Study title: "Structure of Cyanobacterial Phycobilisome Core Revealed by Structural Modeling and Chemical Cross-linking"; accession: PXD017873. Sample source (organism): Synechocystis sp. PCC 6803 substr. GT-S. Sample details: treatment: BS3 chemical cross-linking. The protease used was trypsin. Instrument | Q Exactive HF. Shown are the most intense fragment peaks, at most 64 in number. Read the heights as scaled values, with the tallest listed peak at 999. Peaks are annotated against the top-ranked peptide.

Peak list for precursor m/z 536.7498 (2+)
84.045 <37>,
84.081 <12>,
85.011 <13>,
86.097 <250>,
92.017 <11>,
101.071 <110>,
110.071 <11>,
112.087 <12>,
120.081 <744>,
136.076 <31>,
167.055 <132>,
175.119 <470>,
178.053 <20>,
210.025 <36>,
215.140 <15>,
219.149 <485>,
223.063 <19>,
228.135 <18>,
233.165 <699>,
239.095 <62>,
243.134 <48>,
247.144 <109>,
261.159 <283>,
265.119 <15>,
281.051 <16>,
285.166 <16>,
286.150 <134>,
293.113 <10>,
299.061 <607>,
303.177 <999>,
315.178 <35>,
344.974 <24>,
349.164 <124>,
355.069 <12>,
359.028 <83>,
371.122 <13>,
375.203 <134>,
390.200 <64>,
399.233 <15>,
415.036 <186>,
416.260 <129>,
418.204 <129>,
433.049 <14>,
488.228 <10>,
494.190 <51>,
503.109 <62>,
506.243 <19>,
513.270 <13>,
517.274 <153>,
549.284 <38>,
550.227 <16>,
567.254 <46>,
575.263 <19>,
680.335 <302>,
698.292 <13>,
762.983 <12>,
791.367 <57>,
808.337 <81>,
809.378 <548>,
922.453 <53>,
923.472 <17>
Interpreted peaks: 84.045 = immonium Q-NH3 | 86.097 = immonium L/I | 101.071 = immonium Q | 112.087 = immonium R-NH3 | 120.081 = immonium F | 175.119 = y1+ | 219.149 = a2+ | 228.135 = internal-VQ | 247.144 = b2+ | 285.166 = y2-H2O+ | 286.150 = y2-NH3+ | 303.177 = y2+ | 375.203 = b3+ | 399.233 = y3-NH3+ | 416.260 = y3+ | 488.228 = b4-H2O+ | 506.243 = b4+ | 550.227 = y4-NH3+ | 567.254 = y4+ | 698.292 = y5+
ID: FVQMC[Trioxidation]IQR (probable)
Modifications: trioxidation on C5 | Formula: C44H73N13O14S2 | Calculated mass: 1071.4841 Da | Error: +0.8 ppm | Source protein: Photosystem I-associated linker protein CpcL (cpcL, P74625) | Position in protein: 105-112 | Protein's organism: Synechocystis sp. | Order taken from the database: F1-V2